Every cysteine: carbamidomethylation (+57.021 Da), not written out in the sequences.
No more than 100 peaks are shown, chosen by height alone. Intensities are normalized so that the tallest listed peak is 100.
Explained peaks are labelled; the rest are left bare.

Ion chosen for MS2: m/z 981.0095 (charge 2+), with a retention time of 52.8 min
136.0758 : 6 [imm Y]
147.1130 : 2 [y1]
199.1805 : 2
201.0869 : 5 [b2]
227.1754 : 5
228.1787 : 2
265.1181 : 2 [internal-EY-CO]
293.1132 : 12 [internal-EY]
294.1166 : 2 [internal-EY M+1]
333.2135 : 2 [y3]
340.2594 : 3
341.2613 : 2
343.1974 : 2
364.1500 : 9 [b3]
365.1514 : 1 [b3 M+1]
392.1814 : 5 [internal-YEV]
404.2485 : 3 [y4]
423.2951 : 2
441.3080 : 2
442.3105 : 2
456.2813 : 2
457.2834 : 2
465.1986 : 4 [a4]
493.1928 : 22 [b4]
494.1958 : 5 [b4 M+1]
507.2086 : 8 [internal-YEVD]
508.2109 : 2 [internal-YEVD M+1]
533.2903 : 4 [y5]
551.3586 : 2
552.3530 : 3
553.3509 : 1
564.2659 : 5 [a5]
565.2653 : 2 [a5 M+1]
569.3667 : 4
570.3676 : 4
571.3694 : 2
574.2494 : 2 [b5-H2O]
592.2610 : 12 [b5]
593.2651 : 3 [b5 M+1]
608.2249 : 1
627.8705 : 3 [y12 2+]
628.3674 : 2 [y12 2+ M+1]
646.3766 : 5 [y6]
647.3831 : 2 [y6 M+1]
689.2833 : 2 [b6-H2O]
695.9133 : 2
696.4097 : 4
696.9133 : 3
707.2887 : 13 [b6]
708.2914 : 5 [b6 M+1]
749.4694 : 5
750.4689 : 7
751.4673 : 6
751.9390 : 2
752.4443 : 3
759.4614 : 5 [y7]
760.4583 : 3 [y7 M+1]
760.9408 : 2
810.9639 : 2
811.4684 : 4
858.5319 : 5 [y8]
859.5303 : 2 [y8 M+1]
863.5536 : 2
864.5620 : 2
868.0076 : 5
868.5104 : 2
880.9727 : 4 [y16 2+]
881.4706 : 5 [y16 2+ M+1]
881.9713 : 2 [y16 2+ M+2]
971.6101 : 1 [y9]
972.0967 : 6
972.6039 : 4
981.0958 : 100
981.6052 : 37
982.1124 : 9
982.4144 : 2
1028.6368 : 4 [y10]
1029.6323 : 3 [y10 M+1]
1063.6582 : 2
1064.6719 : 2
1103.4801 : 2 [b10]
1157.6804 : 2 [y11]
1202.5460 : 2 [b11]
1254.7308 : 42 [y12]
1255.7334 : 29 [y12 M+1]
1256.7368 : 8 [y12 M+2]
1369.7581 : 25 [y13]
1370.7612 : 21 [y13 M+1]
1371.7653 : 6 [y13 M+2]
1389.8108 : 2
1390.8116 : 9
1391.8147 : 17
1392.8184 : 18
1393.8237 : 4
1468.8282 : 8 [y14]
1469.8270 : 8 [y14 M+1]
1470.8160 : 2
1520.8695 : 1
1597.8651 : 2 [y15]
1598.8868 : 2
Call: AEYEVDPEGLVILEASVK
Posterior probability: 99%
Theoretical neutral mass: 1960.0041 Da | Bond coverage: 15 of 17 | Stretches of unproven order: A1-E2, S16-V17
Probably mixed in: LLLTQPTESIIPIHLAAK, 2+, precursor 979.59. Ions: 227.18 [b2], 340.26 [b3], 441.31 [b4], 569.37 [b5], 749.47 [y7], 1389.81 [y13]

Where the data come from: The sample: run type: standard. Note that fragmentation was by HCD. Material: synthetic peptides.